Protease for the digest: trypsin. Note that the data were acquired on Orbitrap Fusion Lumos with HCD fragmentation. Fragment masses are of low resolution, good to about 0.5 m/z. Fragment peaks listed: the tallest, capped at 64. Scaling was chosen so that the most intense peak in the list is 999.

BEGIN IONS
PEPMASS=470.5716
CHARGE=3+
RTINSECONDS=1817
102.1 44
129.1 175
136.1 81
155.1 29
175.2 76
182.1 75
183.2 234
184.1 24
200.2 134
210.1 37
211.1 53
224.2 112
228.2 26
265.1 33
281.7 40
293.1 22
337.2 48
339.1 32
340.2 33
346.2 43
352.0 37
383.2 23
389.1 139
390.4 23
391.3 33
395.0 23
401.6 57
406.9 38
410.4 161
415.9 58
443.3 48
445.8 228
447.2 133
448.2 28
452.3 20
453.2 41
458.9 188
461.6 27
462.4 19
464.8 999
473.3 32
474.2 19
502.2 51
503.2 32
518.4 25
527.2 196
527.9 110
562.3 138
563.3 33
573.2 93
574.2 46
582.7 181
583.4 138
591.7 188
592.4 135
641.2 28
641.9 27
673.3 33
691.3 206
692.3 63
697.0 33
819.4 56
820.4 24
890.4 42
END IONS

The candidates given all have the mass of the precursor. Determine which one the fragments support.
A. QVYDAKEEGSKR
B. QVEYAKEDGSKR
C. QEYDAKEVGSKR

B - QVEYAKEDGSKR.

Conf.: high
Interpreted peaks: Imm-Y = 136.1 | y1 = 175.2 | a2 = 200.2 | b2-H2O = 210.1 | b2-NH3 = 211.1 | y4 2+ = 224.2 | b2 = 228.2 | y5 2+ = 281.7 | b3-H2O = 339.1 | b3-NH3 = 340.2 | y3 = 390.4 | y7 2+ = 410.4 | y8 2+ = 445.8 | y4 = 447.2 | y4 iso1 = 448.2 | precursor-H2O 3+ = 464.8 | y9 2+ = 527.2 | y5 = 562.3 | b5-H2O = 573.2 | b5-H2O iso1 = 574.2 | y10 2+ = 591.7 | y6 = 691.3 | y6 iso1 = 692.3 | y7 = 819.4 | y7 iso1 = 820.4 | y8 = 890.4